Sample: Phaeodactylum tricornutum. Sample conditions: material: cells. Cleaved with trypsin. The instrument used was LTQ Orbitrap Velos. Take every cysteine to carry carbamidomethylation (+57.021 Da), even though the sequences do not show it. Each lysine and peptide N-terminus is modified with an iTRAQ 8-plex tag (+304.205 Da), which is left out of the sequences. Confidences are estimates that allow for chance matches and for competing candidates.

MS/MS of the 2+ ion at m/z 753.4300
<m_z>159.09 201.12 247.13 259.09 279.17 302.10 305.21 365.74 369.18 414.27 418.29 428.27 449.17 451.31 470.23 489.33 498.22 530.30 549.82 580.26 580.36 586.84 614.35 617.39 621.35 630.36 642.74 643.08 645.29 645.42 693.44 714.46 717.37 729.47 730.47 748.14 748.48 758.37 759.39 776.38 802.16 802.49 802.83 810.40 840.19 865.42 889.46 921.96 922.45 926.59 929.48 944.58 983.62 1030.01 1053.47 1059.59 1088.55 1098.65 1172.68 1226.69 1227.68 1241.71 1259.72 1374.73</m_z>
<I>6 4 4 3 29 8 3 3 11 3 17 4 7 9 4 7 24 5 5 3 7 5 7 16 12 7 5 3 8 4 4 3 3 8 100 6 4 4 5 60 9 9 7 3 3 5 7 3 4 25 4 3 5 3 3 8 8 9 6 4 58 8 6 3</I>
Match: IAQIPVGDEFL, high
Formula: C63[13C]7H112N15[15N]O20 | Precursor mass error: +0.7 ppm | Protein match: ATP synthase subunit alpha, chloroplastic (atpA, A0T0F1) | Species: Phaeodactylum tricornutum | Precursor neutral mass: 1504.845 Da | Specificity: one end was not made by the enzyme | Order taken from the database: P5-V6
Peak labels:
* 279.17 = y2
* 302.10 = int GDE
* 305.21 = cleaved tag
* 369.18 = int PVGD
* 418.29 = b1
* 449.17 = int GDEF
* 489.33 = b2
* 498.22 = int PVGDE
* 580.26 = y5
* 617.39 = b3
* 645.29 = int PVGDEF
* 730.47 = b4
* 758.37 = y7-H2O
* 776.38 = y7
* 889.46 = y8
* 926.59 = b6
* 983.62 = b7
* 1088.55 = y10
* 1098.65 = b8
* 1227.68 = b9
* 1374.73 = b10